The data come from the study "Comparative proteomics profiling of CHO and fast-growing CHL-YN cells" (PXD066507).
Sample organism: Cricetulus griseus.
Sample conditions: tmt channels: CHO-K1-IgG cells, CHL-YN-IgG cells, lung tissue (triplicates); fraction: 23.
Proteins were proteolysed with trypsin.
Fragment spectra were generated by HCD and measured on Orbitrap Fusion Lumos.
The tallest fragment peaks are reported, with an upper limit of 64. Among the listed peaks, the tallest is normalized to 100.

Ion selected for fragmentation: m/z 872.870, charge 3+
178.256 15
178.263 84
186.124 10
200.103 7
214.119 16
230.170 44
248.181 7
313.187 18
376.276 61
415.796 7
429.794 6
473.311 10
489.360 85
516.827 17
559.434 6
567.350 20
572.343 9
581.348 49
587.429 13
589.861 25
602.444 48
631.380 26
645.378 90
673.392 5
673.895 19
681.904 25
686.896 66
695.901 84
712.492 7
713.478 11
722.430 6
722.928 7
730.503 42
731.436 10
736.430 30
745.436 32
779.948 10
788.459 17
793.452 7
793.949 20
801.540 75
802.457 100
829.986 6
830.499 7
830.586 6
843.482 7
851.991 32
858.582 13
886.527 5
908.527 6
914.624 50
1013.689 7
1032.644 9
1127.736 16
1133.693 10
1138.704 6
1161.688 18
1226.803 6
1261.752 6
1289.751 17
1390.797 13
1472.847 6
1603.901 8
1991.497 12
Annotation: 376.276 [y(1)], 489.360 [y(2)], 602.444 [y(3)], 730.503 [y(4)], 801.540 [y(5)], 914.624 [y(6)], 1013.689 [y(7)], 1127.736 [y(8)], 1226.803 [y(9)], 587.429 [b(1)], 858.582 [b(4)], 429.794 [b(4)(2+)], 473.311 [b(5)(2+)], 1032.644 [b(6)], 516.827 [b(6)(2+)], 1161.688 [b(7)], 581.348 [b(7)(2+)], 1289.751 [b(8)], 645.378 [b(8)(2+)], 1390.797 [b(9)], 695.901 [b(9)(2+)], 745.436 [b(10)(2+)], 1603.901 [b(11)], 802.457 [b(11)(2+)], 851.991 [b(12)(2+)], 908.527 [b(13)(2+)], 712.492 [y(4)-H2O], 713.478 [y(4)-NH3], 572.343 [b(7)-H2O(2+)], 686.896 [b(9)-H2O(2+)], 1472.847 [b(10)-NH3], 736.430 [b(10)-H2O(2+)], 793.452 [b(11)-H2O(2+)], 793.949 [b(11)-NH3(2+)], 843.482 [b(12)-NH3(2+)], 559.434 [a(1)], 830.586 [a(4)], 1133.693 [a(7)], 1261.752 [a(8)], 186.124 [internal VN-CO], 200.103 [internal AQ], 214.119 [internal VN], 313.187 [internal VNV], 230.170 [tag ion]
Peptide call: [TMT6plex]-K[TMT6plex]TGLSSEQTVNVLAQILK[TMT6plex] (almost certain, 99%)
Calculated mass: 2615.5830 Da
Intensity explained: 79%
Bond coverage: 15 of 17
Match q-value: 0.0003
Protein match: Transcription initiation factor IIF subunit alpha (Gtf2f1, A0A8C2LLC1)
Location: 473-490
Taxon: Cricetulus griseus
Precursor neutral mass: 2615.588 Da
Residues whose order the peaks leave open: T2-L4